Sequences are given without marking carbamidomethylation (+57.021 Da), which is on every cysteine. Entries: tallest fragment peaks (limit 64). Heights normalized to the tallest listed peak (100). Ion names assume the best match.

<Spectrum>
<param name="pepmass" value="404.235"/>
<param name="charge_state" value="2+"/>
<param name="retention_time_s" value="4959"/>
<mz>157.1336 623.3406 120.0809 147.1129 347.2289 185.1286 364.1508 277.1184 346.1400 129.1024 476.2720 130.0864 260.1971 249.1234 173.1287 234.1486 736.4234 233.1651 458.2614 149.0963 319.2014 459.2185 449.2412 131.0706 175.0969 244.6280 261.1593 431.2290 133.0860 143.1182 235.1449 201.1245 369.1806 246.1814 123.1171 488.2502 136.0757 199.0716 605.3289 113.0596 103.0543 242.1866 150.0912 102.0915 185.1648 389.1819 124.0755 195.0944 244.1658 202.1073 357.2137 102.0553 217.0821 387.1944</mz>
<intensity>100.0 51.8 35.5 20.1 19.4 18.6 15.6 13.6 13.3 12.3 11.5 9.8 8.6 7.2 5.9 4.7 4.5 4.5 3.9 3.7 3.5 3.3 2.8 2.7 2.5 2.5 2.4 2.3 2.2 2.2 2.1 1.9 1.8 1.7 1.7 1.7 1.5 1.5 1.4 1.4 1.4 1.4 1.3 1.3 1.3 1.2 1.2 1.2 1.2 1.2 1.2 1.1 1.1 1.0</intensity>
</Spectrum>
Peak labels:
- y1 +K, 147.11
- y3 +LS, 347.23
- y4 +E, 476.27
- y5 +F, 623.34
- y6 +I, 736.42
- b2 +AI, 185.13
- y1-H2O, 129.10
- y1-NH3, 130.09
- y4-H2O, 458.26
- y5-H2O, 605.33
- a2, 157.13
- internal LS-CO, 173.13
- internal LS, 201.12
- internal IF-CO, 233.17
- internal FE-CO, 249.12
- internal IF, 261.16
- internal FE, 277.12
- imm. E, 102.06
- imm. F, 120.08
ID: AIFELSK
Confidence: possible
Alternatives: ALFEISK [possible]

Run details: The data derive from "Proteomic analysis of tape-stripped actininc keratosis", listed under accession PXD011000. The sample analysed here came from Homo sapiens. Recorded for this sample: material: skin stratum corneum (tape strip); clinical group: actinic keratosis lesion. Proteolysis was carried out with trypsin. MS2 spectra: HCD, acquired on Q Exactive.